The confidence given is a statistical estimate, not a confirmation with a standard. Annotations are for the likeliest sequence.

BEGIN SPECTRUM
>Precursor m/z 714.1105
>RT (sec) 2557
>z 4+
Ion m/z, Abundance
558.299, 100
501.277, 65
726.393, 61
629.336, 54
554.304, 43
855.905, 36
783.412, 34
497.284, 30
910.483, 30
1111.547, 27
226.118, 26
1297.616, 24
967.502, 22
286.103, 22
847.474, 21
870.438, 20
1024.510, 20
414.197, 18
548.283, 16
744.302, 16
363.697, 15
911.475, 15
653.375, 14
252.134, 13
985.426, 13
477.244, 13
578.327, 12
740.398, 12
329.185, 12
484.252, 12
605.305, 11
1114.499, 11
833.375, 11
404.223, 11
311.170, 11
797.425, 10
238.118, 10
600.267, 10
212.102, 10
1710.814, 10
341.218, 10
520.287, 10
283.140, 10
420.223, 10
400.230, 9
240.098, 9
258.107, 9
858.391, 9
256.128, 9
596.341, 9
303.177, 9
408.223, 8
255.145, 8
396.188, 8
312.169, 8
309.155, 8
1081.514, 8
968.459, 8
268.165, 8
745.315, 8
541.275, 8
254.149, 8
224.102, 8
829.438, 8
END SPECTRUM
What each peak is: y3 +GAR 303.177, y4 +T 404.223, y5 +P 501.277, y6 +G 558.299, y7 +A 629.336, y8 +P 726.393, y8^2 363.697, y9 +G 783.412, y10 +S 870.438, y11 +P 967.502, y11^2 484.252, y12 +G 1024.510, y13 +S 1111.547, y15 +GE 1297.616, y19 1710.814, y19^2 855.905, b4 329.185, b7 +PIG 596.341, b10 +PPG 847.474, y6-NH3 541.275, b3-H2O 254.149, b4-H2O 311.170, b5-H2O 408.223, b7-H2O 578.327, internal GPA 226.118, internal TGP-H2O 238.118, internal GPP 252.134, internal TGP 256.128, internal GPI 268.165, internal GPAG 283.140, internal P(+15.99)GD 286.103, internal GPPG 309.155, internal P(+15.99)GDK 414.197, internal PPGPA 420.223, internal PPGPAG 477.244, internal P(+15.99)GDKGE 600.267
What it could be:
- GLTGPIGPPGPAGAP(+15.99)GDKGESGPSGPAGPTGAR (confidence 65%)

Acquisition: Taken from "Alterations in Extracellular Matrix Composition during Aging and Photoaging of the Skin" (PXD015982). The sample under study is from Homo sapiens. Experimental condition: material: skin, forearm (sun-exposed); extract: insoluble ECM fraction (CNBr digest). Proteins were digested with trypsin. The instrument used was LTQ Orbitrap Velos.